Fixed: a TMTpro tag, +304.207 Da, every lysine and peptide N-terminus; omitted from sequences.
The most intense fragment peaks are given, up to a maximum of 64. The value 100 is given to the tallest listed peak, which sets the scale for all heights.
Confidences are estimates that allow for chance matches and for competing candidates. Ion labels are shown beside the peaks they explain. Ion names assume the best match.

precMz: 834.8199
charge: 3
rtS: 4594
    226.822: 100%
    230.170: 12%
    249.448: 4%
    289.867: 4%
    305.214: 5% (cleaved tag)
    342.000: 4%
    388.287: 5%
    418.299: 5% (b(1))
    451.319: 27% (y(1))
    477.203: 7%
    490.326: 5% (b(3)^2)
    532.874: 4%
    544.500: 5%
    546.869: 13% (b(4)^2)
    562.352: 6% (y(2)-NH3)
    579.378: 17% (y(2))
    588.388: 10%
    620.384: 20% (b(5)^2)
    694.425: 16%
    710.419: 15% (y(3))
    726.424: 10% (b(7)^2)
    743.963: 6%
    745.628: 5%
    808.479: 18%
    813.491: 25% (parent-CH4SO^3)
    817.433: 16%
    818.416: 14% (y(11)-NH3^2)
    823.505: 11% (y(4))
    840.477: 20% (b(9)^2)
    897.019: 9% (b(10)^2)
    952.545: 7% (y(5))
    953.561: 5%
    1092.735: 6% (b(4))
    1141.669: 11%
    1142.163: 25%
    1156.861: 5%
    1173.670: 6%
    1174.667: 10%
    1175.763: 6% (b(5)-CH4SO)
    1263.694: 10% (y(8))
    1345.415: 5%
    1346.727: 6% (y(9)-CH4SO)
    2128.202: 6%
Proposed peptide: LKELM(ox)PDVELMQK
Probability: 99%
Alternatives: none
Mods: oxidation on M5
Elemental formula: C93[13C]21H195N19[15N]6O31S2
Calculated monoisotopic mass: 2501.4419 Da
Precursor error: -1.6 ppm
Cleavages seen: 10 of 12
Precursor neutral mass: 2501.438 Da
Stretches of unproven order: K2-E3, P6-D7

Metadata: Digest: trypsin. MS/MS acquired on Orbitrap Fusion Lumos.